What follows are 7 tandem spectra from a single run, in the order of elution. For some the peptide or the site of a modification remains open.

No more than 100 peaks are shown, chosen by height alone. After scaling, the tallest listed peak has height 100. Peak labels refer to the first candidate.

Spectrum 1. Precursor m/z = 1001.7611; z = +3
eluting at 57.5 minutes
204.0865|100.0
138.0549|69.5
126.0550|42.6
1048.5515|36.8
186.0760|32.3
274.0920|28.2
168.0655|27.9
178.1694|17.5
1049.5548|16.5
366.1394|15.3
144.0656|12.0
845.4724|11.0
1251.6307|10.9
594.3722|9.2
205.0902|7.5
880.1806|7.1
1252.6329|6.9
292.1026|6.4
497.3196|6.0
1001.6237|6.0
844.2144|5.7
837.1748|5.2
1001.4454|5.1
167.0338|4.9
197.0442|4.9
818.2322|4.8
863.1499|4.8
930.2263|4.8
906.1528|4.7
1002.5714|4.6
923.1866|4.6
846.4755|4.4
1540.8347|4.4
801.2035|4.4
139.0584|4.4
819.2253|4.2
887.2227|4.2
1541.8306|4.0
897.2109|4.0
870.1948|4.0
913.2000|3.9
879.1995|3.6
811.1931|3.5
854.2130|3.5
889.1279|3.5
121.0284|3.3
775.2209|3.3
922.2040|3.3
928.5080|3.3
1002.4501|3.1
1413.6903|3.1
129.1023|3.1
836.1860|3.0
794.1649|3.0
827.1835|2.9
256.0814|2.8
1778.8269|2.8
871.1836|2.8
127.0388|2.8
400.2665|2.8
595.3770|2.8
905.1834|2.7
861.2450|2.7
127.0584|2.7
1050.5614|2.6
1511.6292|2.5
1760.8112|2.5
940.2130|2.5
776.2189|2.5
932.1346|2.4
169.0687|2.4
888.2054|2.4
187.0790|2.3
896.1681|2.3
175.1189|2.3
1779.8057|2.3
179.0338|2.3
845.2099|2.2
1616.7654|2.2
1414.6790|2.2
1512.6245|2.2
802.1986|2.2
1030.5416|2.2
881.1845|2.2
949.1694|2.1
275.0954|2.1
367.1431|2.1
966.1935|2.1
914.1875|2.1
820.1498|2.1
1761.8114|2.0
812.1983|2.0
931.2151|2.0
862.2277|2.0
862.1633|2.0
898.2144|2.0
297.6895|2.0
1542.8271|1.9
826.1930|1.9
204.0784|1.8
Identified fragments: no ion series assigned
Best hit: unknown

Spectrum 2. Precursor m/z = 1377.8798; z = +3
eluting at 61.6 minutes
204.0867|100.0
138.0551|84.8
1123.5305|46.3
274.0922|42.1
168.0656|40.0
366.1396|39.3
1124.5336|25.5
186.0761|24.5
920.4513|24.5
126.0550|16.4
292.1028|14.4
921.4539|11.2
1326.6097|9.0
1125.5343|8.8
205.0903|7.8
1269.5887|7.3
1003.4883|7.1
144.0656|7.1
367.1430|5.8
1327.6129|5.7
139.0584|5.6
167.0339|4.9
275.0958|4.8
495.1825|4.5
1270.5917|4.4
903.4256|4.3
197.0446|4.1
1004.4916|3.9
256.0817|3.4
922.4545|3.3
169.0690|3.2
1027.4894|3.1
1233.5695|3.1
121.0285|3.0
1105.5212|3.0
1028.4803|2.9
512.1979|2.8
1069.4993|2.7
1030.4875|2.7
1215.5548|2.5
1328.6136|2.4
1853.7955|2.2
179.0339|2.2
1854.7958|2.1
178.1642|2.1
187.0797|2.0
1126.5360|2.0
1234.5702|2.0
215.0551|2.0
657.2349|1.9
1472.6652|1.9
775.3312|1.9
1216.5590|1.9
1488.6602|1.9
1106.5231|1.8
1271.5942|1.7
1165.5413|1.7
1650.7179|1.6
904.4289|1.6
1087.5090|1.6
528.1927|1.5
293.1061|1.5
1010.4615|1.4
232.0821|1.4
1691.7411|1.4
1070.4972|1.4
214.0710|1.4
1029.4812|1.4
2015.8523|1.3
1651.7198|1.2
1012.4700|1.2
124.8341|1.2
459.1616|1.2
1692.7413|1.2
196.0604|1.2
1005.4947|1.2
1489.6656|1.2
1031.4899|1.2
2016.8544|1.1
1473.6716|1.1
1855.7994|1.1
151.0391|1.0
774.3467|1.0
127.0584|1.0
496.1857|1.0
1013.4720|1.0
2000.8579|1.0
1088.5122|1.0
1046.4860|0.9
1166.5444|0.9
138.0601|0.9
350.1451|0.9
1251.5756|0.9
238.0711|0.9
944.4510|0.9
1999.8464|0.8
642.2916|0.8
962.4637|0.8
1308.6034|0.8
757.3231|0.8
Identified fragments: no ion series assigned
Best hit: no peptide assigned

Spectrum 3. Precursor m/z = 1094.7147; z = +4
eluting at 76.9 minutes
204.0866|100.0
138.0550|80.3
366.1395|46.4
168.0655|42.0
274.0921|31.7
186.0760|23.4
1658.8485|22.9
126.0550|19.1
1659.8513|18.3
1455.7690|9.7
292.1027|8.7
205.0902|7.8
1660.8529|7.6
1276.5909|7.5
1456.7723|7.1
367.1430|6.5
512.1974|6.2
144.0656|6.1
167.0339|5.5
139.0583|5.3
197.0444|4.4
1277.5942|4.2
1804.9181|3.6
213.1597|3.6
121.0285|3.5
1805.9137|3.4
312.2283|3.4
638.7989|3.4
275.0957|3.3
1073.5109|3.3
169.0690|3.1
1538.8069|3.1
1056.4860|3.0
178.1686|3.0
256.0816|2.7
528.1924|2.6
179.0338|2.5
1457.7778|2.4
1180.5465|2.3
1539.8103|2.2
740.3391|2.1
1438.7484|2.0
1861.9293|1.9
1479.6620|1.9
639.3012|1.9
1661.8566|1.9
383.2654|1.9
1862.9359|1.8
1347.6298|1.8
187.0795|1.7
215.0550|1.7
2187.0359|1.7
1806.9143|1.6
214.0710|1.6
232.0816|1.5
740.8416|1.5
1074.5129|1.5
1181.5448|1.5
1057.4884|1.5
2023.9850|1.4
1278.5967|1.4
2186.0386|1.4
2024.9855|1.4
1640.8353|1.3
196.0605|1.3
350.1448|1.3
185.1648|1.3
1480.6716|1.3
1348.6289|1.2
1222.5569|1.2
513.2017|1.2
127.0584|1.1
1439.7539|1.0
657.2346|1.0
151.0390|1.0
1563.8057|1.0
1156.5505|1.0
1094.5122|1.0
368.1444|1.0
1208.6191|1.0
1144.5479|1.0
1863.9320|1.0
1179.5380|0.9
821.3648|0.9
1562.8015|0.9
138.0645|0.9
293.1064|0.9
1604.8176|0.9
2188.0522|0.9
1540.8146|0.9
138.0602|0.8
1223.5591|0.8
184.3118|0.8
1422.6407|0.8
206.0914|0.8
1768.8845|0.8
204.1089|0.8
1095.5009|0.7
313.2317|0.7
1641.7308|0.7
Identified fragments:
138.0550	HexNAc fragment oxonium
139.0583	HexNAc fragment oxonium M+1
144.0656	HexNAc fragment oxonium
168.0655	HexNAc-2H2O oxonium
169.0690	HexNAc-2H2O oxonium M+1
185.1648	a2
186.0760	HexNAc-H2O oxonium
187.0795	HexNAc-H2O oxonium M+1
204.0866	HexNAc oxonium
205.0902	HexNAc oxonium M+1
206.0914	HexNAc oxonium M+2
213.1597	b2
274.0921	NeuAc-H2O oxonium
275.0957	NeuAc-H2O oxonium M+1
292.1027	NeuAc oxonium
293.1064	NeuAc oxonium M+1
312.2283	b3
313.2317	b3 M+1
366.1395	HexHexNAc oxonium
367.1430	HexHexNAc oxonium M+1
368.1444	HexHexNAc oxonium M+2
383.2654	b4
512.1974	HexHexNAcFuc oxonium
513.2017	HexHexNAcFuc oxonium M+1
528.1924	Hex2HexNAc oxonium
657.2346	HexHexNAcNeuAc oxonium
1056.4860	y10-NH3
1057.4884	y10-NH3 M+1
1073.5109	y10
1074.5129	y10 M+1
1455.7690	Y0
1456.7723	Y0 M+1
1457.7778	Y0 M+2
1658.8485	Y1
1659.8513	Y1 M+1
1660.8529	Y1 M+2
1661.8566	Y1 M+3
1804.9181	Y1+Fuc
1805.9137	Y1+Fuc M+1
1806.9143	Y1+Fuc M+2
1861.9293	Y2
1862.9359	Y2 M+1
1863.9320	Y2 M+2
2023.9850	Y3
2024.9855	Y3 M+1
2186.0386	Y4
2187.0359	Y4 M+1
2188.0522	Y4 M+2
Best hit: VLVAPPSEEAN(+2919.04)TTK isolated at M+1 - 0.90

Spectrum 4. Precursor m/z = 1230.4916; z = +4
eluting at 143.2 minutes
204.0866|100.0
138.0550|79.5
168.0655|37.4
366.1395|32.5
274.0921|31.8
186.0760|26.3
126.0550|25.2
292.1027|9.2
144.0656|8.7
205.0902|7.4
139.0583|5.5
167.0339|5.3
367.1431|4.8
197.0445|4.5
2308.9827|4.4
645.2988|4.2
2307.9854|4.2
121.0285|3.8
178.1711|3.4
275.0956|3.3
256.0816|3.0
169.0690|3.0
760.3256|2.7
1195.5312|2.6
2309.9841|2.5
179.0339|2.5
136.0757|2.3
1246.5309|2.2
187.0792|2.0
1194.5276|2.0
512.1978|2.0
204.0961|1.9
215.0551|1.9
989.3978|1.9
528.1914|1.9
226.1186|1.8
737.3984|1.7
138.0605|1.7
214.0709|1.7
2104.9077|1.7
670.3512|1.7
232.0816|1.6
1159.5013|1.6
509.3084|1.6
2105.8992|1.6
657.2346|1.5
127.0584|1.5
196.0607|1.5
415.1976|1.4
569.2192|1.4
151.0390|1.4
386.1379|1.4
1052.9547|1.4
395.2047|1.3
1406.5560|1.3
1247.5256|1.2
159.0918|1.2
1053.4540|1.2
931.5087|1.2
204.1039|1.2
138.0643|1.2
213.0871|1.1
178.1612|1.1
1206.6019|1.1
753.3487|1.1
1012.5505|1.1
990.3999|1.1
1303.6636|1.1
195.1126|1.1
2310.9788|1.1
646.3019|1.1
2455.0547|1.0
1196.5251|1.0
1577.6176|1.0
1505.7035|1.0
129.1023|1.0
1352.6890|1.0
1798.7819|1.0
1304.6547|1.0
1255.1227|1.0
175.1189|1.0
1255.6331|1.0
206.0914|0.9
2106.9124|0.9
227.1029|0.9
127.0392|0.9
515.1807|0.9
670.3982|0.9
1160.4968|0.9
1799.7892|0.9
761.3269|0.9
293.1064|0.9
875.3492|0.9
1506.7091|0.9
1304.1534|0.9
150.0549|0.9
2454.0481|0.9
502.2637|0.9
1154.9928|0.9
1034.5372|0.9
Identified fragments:
136.0757	immonium Y
138.0550	HexNAc fragment oxonium
139.0583	HexNAc fragment oxonium M+1
144.0656	HexNAc fragment oxonium
159.0918	immonium W
168.0655	HexNAc-2H2O oxonium
169.0690	HexNAc-2H2O oxonium M+1
186.0760	HexNAc-H2O oxonium
187.0792	HexNAc-H2O oxonium M+1
204.0866	HexNAc oxonium
205.0902	HexNAc oxonium M+1
206.0914	HexNAc oxonium M+2
274.0921	NeuAc-H2O oxonium
275.0956	NeuAc-H2O oxonium M+1
292.1027	NeuAc oxonium
293.1064	NeuAc oxonium M+1
366.1395	HexHexNAc oxonium
367.1431	HexHexNAc oxonium M+1
395.2047	y3
415.1976	b3
528.1914	Hex2HexNAc oxonium
645.2988	y5
646.3019	y5 M+1
657.2346	HexHexNAcNeuAc oxonium
760.3256	y6
761.3269	y6 M+1
989.3978	y8
990.3999	y8 M+1
1052.9547	Y0^2+
1053.4540	Y0^2+ M+1
1159.5013	y10
1160.4968	y10 M+1
1246.5309	y11
1247.5256	y11 M+1
1406.5560	y12
1577.6176	y14
2104.9077	Y0
2105.8992	Y0 M+1
2106.9124	Y0 M+2
2307.9854	Y1
2308.9827	Y1 M+1
2309.9841	Y1 M+2
2310.9788	Y1 M+3
Best hit: LDWLGNC(+57.02)SGLNDDSYGYR plus an N-glycan near 2814 Da; its composition is open - 0.90

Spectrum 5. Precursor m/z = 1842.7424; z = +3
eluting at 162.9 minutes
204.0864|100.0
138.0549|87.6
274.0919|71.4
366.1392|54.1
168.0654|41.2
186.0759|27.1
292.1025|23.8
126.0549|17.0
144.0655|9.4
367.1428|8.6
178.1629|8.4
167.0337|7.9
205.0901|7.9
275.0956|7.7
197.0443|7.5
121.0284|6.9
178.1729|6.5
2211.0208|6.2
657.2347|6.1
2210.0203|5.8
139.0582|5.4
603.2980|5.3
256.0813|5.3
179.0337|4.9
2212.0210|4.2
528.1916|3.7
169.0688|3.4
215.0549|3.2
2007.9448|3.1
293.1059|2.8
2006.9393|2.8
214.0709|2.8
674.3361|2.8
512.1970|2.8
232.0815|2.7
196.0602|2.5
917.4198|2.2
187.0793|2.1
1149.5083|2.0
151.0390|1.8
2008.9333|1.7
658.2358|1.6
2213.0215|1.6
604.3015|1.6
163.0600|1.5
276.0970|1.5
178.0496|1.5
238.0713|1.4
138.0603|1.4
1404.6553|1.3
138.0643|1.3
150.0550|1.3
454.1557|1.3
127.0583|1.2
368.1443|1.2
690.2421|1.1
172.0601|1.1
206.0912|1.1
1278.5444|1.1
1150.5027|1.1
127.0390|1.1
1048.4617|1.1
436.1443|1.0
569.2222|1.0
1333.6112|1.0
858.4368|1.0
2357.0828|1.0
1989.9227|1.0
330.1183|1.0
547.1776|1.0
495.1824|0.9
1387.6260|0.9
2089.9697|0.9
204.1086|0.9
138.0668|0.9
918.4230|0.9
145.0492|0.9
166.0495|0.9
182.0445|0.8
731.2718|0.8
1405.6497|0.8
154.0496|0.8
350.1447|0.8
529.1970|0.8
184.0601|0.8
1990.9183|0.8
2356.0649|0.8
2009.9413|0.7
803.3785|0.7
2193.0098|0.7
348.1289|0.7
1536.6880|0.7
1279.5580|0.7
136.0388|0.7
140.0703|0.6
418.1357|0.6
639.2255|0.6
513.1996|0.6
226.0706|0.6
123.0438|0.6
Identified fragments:
138.0549	HexNAc fragment oxonium
144.0655	HexNAc fragment oxonium
168.0654	HexNAc-2H2O oxonium
169.0688	HexNAc-2H2O oxonium M+1
186.0759	HexNAc-H2O oxonium
187.0793	HexNAc-H2O oxonium M+1
204.0864	HexNAc oxonium
205.0901	HexNAc oxonium M+1
206.0912	HexNAc oxonium M+2
274.0919	NeuAc-H2O oxonium
275.0956	NeuAc-H2O oxonium M+1
276.0970	NeuAc-H2O oxonium M+2
292.1025	NeuAc oxonium
293.1059	NeuAc oxonium M+1
366.1392	HexHexNAc oxonium
367.1428	HexHexNAc oxonium M+1
368.1443	HexHexNAc oxonium M+2
512.1970	HexHexNAcFuc oxonium
513.1996	HexHexNAcFuc oxonium M+1
528.1916	Hex2HexNAc oxonium
529.1970	Hex2HexNAc oxonium M+1
603.2980	y5
604.3015	y5 M+1
657.2347	HexHexNAcNeuAc oxonium
658.2358	HexHexNAcNeuAc oxonium M+1
674.3361	y6
917.4198	y8
918.4230	y8 M+1
1048.4617	y9
1149.5083	y10
1150.5027	y10 M+1
1278.5444	y11
1279.5580	y11 M+1
1333.6112	b12
1404.6553	b13
1405.6497	b13 M+1
2006.9393	Y0
2007.9448	Y0 M+1
2008.9333	Y0 M+2
2009.9413	Y0 M+3
2210.0203	Y1
2211.0208	Y1 M+1
2212.0210	Y1 M+2
2213.0215	Y1 M+3
Best hit: AVISMLNETMNEAPEETK carrying about 3518 Da of N-glycan of unsettled composition, taking the precursor as the M+1 isotope peak - 0.90

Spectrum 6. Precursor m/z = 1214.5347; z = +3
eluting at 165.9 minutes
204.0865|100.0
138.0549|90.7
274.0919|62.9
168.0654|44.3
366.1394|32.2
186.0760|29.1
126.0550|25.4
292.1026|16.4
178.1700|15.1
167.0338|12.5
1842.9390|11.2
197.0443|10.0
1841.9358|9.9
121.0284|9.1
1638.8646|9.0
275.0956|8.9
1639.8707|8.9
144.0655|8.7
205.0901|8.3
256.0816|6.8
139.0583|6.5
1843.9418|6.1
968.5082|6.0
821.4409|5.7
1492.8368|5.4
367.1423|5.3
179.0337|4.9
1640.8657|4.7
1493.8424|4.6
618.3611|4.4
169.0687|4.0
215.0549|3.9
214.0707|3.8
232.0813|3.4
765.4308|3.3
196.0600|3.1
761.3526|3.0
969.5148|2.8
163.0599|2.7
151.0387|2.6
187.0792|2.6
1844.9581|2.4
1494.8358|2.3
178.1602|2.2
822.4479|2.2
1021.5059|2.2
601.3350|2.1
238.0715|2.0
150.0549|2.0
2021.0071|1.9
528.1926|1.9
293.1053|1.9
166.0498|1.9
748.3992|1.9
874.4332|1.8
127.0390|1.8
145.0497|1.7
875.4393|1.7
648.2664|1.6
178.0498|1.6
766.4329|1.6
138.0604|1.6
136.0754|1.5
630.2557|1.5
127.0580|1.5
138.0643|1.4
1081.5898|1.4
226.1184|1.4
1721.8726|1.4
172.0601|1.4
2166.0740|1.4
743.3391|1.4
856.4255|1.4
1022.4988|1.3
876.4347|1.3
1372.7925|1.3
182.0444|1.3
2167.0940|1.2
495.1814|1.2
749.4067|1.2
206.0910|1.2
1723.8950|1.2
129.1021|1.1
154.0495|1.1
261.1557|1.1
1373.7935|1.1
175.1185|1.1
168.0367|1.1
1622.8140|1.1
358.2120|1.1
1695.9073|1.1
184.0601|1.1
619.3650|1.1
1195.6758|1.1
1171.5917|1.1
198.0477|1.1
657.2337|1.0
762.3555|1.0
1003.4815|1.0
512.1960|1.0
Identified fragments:
129.1021	y1-H2O
138.0549	HexNAc fragment oxonium
139.0583	HexNAc fragment oxonium M+1
144.0655	HexNAc fragment oxonium
168.0654	HexNAc-2H2O oxonium
169.0687	HexNAc-2H2O oxonium M+1
186.0760	HexNAc-H2O oxonium
187.0792	HexNAc-H2O oxonium M+1
204.0865	HexNAc oxonium
205.0901	HexNAc oxonium M+1
206.0910	HexNAc oxonium M+2
261.1557	y2
274.0919	NeuAc-H2O oxonium
275.0956	NeuAc-H2O oxonium M+1
292.1026	NeuAc oxonium
293.1053	NeuAc oxonium M+1
358.2120	IFP internal
366.1394	HexHexNAc oxonium
367.1423	HexHexNAc oxonium M+1
512.1960	HexHexNAcFuc oxonium
528.1926	Hex2HexNAc oxonium
601.3350	y5-NH3
618.3611	y5
619.3650	y5 M+1
630.2557	b6-H2O
648.2664	b6
657.2337	HexHexNAcNeuAc oxonium
743.3391	b7-H2O
748.3992	y6-NH3
749.4067	y6-NH3 M+1
761.3526	b7
762.3555	b7 M+1
765.4308	y6
766.4329	y6 M+1
856.4255	b8-H2O
874.4332	b8
875.4393	b8 M+1
876.4347	b8 M+2
1021.5059	b9
1638.8646	Y0
1639.8707	Y0 M+1
1640.8657	Y0 M+2
1841.9358	Y1
1842.9390	Y1 M+1
1843.9418	Y1 M+2
1844.9581	Y1 M+3
Best hit: MTQESALIFPFLNK carrying about 2003 Da of N-glycan of unsettled composition - 0.90

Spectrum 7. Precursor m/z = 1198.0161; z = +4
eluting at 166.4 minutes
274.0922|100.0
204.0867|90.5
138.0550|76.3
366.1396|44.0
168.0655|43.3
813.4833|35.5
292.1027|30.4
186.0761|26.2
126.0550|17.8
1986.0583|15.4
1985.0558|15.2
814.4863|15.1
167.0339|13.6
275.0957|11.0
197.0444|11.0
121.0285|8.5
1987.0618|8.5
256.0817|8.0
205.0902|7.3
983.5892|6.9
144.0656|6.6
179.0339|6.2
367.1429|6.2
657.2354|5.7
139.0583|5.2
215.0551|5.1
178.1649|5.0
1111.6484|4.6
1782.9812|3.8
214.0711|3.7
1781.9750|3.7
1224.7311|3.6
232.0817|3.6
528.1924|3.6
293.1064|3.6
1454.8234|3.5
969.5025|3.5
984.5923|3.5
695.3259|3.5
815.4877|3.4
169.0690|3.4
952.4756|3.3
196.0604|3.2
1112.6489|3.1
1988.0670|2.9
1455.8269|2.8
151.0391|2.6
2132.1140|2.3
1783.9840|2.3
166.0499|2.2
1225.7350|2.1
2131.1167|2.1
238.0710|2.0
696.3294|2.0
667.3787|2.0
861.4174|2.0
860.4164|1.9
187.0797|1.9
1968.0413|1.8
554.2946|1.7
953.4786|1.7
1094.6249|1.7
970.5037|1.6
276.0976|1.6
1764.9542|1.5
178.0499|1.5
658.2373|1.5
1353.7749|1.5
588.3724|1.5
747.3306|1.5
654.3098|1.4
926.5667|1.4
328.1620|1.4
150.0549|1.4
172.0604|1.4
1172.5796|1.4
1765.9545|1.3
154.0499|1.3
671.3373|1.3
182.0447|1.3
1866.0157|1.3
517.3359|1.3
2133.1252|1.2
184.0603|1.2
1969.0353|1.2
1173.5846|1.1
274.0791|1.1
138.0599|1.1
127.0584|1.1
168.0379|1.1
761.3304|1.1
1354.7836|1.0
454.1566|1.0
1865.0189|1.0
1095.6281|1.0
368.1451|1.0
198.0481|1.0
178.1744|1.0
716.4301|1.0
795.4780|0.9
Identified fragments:
138.0550	HexNAc fragment oxonium
139.0583	HexNAc fragment oxonium M+1
144.0656	HexNAc fragment oxonium
168.0655	HexNAc-2H2O oxonium
169.0690	HexNAc-2H2O oxonium M+1
186.0761	HexNAc-H2O oxonium
187.0797	HexNAc-H2O oxonium M+1
204.0867	HexNAc oxonium
205.0902	HexNAc oxonium M+1
274.0922	NeuAc-H2O oxonium
275.0957	NeuAc-H2O oxonium M+1
276.0976	NeuAc-H2O oxonium M+2
292.1027	NeuAc oxonium
293.1064	NeuAc oxonium M+1
328.1620	b3
366.1396	HexHexNAc oxonium
367.1429	HexHexNAc oxonium M+1
368.1451	HexHexNAc oxonium M+2
517.3359	y5
528.1924	Hex2HexNAc oxonium
588.3724	y6
654.3098	b6-NH3
657.2354	HexHexNAcNeuAc oxonium
658.2373	HexHexNAcNeuAc oxonium M+1
671.3373	b6
813.4833	y9
814.4863	y9 M+1
815.4877	y9 M+2
926.5667	y10
952.4756	b9-NH3
953.4786	b9-NH3 M+1
969.5025	b9
970.5037	b9 M+1
983.5892	y11
984.5923	y11 M+1
1094.6249	y12-NH3
1095.6281	y12-NH3 M+1
1111.6484	y12
1112.6489	y12 M+1
1224.7311	y13
1225.7350	y13 M+1
1353.7749	y14
1354.7836	y14 M+1
1454.8234	y15
1455.8269	y15 M+1
1781.9750	Y0
1782.9812	Y0 M+1
1783.9840	Y0 M+2
1985.0558	Y1
1986.0583	Y1 M+1
1987.0618	Y1 M+2
1988.0670	Y1 M+3
2131.1167	Y1+Fuc
2132.1140	Y1+Fuc M+1
2133.1252	Y1+Fuc M+2
Best hit: NN(+3007.06)VTEIQGIPGAASGLIK - 0.90
Precursor error: +1.9 ppm

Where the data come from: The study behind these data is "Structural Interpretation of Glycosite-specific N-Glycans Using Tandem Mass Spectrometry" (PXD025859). Proteins reduced (DTT), alkylated (iodoacetamide), trypsin digested twice, desalted on C18/HLB; intact glycopeptides enriched by Oasis MAX and/or ZIC-HILIC in different orders; some treated with exoglycosidases; LC-MS/MS on Orbitrap Fusion Lumos with stepped collision energy. Sample details: organism: Mus musculus; material: brain; treatment: untreated; extract: C18 desalting, MAX then HILIC glycopeptide enrichment. For digestion, trypsin was used. Spectra were recorded on Orbitrap Fusion Lumos using HCD fragmentation.